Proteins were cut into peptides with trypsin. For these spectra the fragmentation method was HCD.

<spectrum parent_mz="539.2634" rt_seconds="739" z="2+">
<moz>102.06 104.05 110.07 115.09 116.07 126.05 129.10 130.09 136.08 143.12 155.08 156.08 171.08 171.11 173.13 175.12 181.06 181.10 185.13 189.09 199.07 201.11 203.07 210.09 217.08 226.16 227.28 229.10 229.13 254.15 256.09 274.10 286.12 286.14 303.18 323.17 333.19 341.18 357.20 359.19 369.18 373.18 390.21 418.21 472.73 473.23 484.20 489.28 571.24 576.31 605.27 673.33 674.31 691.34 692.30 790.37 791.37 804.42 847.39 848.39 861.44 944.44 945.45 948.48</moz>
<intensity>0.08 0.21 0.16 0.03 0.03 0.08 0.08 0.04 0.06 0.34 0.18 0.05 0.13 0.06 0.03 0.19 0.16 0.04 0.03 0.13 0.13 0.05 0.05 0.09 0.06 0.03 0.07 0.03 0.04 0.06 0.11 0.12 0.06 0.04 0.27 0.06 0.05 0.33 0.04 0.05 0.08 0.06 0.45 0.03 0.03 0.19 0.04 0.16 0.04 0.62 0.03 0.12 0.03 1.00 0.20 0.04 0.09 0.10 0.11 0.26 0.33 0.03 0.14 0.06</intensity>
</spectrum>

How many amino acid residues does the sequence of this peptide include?
A total of 11 residues.

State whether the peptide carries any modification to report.
No, nothing to report.

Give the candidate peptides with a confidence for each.
ESGIDSVGSAR
ID confidence: secure, 99%

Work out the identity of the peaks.
175.12 y(1)+ +R, 333.19 y(3)+ +SA, 390.21 y(4)+ +G, 489.28 y(5)+ +V, 576.31 y(6)+ +S, 691.34 y(7)+ +D, 804.42 y(8)+ +I, 861.44 y(9)+ +G, 948.48 y(10)+ +S, 217.08 b(2)+ +ES, 274.10 b(3)+ +G, 229.13 y(2)-NH3+, 673.33 y(7)-H2O+, 674.31 y(7)-NH3+, 199.07 b(2)-H2O+, 256.09 b(3)-H2O+, 369.18 b(4)-H2O+, 484.20 b(5)-H2O+, 571.24 b(6)-H2O+, 102.06 a(1)+, 189.09 a(2)+, 143.12 int(GI-CO), 171.11 int(GI), 203.07 int(DS), 286.14 int(GID)

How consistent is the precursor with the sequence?
Since the calculated m/z is 539.2622, the error works out to +2.3 ppm.

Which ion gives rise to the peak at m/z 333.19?
m/z 333.19 is labelled y(3)+, which refers to the last 3 residues (SAR), charge 1+.

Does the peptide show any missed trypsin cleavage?
It has none.